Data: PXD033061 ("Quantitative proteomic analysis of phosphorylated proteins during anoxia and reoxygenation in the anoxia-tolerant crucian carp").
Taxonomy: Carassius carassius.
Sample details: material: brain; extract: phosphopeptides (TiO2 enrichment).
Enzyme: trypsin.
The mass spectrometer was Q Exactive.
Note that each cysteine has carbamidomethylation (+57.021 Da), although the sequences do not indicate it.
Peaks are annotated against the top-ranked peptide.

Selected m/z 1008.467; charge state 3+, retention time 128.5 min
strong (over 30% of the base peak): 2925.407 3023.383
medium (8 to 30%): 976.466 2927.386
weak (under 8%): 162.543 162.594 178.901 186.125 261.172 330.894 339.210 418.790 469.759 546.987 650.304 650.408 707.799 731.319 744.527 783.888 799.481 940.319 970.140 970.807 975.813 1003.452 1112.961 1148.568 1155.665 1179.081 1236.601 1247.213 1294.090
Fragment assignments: 3023.383 [parent] | 799.481 [y8] | 707.799 [b12-H3PO4^2+] | 1179.081 [y21^2+] | 1112.961 [b18^2+] | 1236.601 [y22^2+] | 1155.665 [y11] | 975.813 [parent-H3PO4^3+] | 1294.090 [y23^2+] | 339.210 [b3-H3PO4]
Peptide: RVT(+79.97)DDARENEMDENLEQVGGIIGNLR
How sure: 60%
Measured neutral mass: 3022.379 Da